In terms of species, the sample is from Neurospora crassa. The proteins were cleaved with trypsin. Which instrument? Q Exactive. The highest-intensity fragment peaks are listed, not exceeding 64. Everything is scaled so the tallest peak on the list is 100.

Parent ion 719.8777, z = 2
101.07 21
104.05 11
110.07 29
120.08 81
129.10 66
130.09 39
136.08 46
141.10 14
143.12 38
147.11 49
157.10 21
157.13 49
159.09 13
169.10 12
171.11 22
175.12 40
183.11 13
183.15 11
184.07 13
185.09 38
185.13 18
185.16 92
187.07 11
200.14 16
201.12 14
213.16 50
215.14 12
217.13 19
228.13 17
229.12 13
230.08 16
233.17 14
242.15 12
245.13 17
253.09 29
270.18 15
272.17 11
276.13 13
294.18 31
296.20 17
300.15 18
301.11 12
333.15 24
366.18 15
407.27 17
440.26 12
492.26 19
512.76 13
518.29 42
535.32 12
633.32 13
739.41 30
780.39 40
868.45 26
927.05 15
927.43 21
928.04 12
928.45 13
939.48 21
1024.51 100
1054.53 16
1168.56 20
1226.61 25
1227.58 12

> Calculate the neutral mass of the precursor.
By the relation M = (m/z − 1.00728) × 2, M is 1437.741 Da.

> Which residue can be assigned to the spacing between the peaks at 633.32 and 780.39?
The distance between the peaks is 147.07, which fits the residue mass of phenylalanine (F), 147.07.

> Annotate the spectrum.
120.08: imm. F
175.12: y1
185.16: a2
213.16: b2
296.20: b3-H2O
300.15: internal-TTP
512.76: y8 2+
518.29: y4
633.32: y5
780.39: y6
1024.51: y8
1226.61: y10

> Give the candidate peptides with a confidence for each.
* VLTTPFFDETIR, high, 90%
Probable second peptide in the scan: VGINDAEGFQLFK/2 at m/z 719.37, with y1 147.11, b2 157.10, b3 270.18, y2 294.18, y3 407.27, y4 535.32, y6 739.41, y7 868.45, y9 1054.53, y10 1168.56